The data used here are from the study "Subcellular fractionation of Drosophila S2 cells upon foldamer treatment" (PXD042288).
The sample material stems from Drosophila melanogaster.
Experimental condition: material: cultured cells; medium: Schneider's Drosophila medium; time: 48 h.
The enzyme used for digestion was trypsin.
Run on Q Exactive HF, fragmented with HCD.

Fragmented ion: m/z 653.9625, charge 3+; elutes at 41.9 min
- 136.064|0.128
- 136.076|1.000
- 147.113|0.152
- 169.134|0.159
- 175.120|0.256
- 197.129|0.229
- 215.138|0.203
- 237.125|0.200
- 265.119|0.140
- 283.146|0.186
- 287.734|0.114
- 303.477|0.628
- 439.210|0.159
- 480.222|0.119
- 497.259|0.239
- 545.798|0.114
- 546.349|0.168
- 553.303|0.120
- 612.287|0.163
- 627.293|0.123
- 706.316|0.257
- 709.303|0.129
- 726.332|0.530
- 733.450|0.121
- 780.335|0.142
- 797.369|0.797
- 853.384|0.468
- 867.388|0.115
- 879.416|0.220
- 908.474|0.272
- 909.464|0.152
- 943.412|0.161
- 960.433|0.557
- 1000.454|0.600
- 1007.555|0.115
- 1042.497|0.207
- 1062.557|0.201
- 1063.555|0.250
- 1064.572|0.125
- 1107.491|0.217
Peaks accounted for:
136.076 → immonium Y
175.120 → y1
497.259 → y4
612.287 → y5
706.316 → b7
709.303 → y6-NH3
726.332 → y6
780.335 → y7-NH3
797.369 → y7
853.384 → b8
867.388 → y15²⁺
943.412 → y8-NH3
960.433 → y8
1000.454 → b9
1107.491 → y9
Best candidate: PEHGGLDFFYANDNHAR [99%]
PTMs: none
Calculated monoisotopic mass: 1958.8660 Da
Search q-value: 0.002
Protein: 60S ribosomal export protein NMD3 (Nmd3, Q9UB80)
Organism: Drosophila melanogaster
Precursor neutral mass: 1958.866 Da
Residues whose order the peaks leave open: P1-E2, H3-D7, N14-A16